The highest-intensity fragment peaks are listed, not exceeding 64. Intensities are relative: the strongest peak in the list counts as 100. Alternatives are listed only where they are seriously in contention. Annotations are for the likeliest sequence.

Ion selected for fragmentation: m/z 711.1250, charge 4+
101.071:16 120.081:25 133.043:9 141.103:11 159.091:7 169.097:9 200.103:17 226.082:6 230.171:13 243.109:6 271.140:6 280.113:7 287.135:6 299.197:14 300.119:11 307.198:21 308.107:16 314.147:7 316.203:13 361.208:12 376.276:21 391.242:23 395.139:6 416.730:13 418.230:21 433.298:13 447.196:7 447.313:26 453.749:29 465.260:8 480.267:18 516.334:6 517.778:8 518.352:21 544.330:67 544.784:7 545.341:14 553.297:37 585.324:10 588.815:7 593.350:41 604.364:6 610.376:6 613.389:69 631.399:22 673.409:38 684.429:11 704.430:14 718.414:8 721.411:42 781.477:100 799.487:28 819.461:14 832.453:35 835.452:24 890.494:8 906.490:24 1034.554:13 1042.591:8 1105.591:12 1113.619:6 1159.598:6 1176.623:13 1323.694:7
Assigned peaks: no ion series assigned
Possible identities: unidentified

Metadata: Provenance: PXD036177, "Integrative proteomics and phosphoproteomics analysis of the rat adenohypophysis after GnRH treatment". This one is from Rattus norvegicus. Experimental condition: material: adenohypophysis; multiplexed conditions: negative control and GnRH (gonadorelin) treated. Protease used: trypsin. Recorded with HCD fragmentation (instrument: Q Exactive HF).